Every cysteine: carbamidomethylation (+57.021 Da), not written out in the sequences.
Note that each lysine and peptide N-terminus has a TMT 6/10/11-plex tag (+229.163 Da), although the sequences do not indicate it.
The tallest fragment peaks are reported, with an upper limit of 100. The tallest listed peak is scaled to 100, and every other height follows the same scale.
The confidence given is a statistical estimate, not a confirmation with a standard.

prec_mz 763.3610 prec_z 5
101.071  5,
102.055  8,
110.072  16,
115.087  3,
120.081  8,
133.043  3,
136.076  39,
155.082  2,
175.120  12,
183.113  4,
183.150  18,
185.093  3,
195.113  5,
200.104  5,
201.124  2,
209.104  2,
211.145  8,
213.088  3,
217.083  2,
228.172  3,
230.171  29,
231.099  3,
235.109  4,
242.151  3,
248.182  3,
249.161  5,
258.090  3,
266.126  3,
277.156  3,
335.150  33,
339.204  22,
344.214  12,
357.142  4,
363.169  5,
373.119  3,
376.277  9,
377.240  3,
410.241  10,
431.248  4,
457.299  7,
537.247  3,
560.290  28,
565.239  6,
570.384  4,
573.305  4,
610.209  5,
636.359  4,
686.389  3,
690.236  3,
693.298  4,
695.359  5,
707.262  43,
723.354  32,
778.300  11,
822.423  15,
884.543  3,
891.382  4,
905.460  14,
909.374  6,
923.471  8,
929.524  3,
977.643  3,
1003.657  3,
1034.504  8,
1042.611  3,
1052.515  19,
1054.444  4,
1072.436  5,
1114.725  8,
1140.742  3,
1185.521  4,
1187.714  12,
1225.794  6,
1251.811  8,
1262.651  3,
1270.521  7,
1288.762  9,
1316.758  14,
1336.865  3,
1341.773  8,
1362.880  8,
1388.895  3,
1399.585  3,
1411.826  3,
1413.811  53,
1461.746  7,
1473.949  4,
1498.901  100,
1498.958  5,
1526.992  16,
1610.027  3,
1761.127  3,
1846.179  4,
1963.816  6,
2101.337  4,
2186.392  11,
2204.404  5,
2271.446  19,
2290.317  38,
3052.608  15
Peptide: NSEYVTEPIQAYIIPSGDAHQSEYIAPCDCR (high, 99%)
Elemental formula: C162[13C]4H251N42[15N]O56S2
Theoretical neutral mass: 3811.7661 Da
Protein match: Xaa-Pro aminopeptidase 1 (XPNPEP1, Q9NQW7)
Residues: 19-49
Neutral mass: 3811.769 Da
Residues whose order the peaks leave open: P8-I9, Q10-A11, Y12-Q21, S22-E23, C28-D29
Fragment matches: 175.120 y1, 335.150 y2, 610.209 y4, 707.262 y5, 778.300 y6, 891.382 y7, 1054.444 y8, 1270.521 y10, 344.214 b1, 431.248 b2, 560.290 b3, 723.354 b4, 822.423 b5, 923.471 b6, 1052.515 b7, 1262.651 b9, 1461.746 b11, 690.236 y5-NH3, 905.460 b6-H2O, 1034.504 b7-H2O, 695.359 a4, 339.204 internal PIQ, 357.142 internal PSGD, 363.169 internal QAY, 373.119 internal PCD, 410.241 internal PIQA, 565.239 internal PSGDAH, 573.305 internal PIQAY, 686.389 internal PIQAYI, 101.071 imm(Q), 102.055 imm(E), 110.072 imm(H), 133.043 imm(C(cam)), 136.076 imm(Y), 230.171 tag ion

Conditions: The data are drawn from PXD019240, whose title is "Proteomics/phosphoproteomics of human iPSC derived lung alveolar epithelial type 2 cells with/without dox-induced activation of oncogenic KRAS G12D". Source species: Homo sapiens. Peptides were produced with trypsin as the protease. What were the spectra measured on? Q Exactive HF-X. Fragment peaks have been charge-reduced to 1+ wherever their charge could be determined.